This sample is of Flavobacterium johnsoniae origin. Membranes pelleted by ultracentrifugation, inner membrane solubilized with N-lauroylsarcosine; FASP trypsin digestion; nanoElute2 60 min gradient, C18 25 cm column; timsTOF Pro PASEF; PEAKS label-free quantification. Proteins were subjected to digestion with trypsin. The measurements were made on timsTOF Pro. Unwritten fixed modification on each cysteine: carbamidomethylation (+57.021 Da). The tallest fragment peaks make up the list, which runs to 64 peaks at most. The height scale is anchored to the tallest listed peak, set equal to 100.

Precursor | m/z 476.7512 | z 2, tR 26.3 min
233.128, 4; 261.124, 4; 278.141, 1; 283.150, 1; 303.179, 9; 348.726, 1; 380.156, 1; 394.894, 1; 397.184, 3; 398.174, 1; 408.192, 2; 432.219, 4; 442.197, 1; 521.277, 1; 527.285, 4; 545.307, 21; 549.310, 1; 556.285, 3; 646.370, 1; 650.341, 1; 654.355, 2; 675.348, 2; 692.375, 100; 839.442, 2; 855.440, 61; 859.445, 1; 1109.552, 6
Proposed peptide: PYFIEQR - confident, 99%
Modified residues: none
Formula: C45H65N11O12
Calculated mass: 951.4814 Da
Cleavages seen: 5 of 6
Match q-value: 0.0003
Protein: S-adenosylmethionine synthase (metK, A5FJU1)
Observed mass: 951.488 Da
Stretches of unproven order: Q6-R7
Peaks accounted for:
- a2, 233.128
- b2, 261.124
- y2, 303.179
- b3, 408.192
- y3, 432.219
- b4, 521.277
- y4, 545.307
- y5-NH3, 675.348
- y5, 692.375
- y6, 855.440